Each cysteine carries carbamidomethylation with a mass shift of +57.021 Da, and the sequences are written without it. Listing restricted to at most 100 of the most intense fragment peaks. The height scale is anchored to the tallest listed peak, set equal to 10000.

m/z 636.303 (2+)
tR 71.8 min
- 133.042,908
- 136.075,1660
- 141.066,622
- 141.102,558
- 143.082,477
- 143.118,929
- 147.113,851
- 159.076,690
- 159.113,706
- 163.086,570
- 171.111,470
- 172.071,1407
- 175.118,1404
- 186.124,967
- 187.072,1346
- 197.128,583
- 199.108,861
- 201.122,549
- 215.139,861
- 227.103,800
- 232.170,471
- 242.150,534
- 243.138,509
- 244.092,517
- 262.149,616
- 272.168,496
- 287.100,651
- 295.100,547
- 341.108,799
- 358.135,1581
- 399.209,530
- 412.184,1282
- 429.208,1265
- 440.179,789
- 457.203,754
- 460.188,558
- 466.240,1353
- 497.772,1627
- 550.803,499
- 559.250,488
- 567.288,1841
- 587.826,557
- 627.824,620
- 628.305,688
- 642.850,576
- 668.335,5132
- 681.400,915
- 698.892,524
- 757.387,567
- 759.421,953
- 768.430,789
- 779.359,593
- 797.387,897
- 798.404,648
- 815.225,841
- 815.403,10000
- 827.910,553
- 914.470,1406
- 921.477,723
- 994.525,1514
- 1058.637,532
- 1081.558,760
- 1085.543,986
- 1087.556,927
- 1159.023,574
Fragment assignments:
  175.118 y1
  262.149 y2
  466.240 y4
  567.288 y5
  668.335 y6
  815.403 y7
  914.470 y8
  1085.543 y10
  187.072 b2
  244.092 b3
  358.135 b4
  457.203 b5
  797.387 y7-H2O
  341.108 b4-NH3
  440.179 b5-NH3
  159.076 a2
  429.208 a5
  172.071 internal-GN
  287.100 internal-DGN
Suggested sequence: ADGNVFTTGFSR - 0.99
Mods: none
Theoretical neutral mass: 1270.5942 Da
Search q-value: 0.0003

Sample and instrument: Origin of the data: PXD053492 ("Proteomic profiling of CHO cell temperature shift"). Material from Cricetulus griseus was analysed. The sample: strain: CHO-K1 (monoclonal antibody producing); material: cells; medium: SFM-II; treatment: temperature shift to 31 °C. Proteolysis: trypsin. Spectra were acquired by HCD fragmentation; the instrument was Orbitrap Eclipse.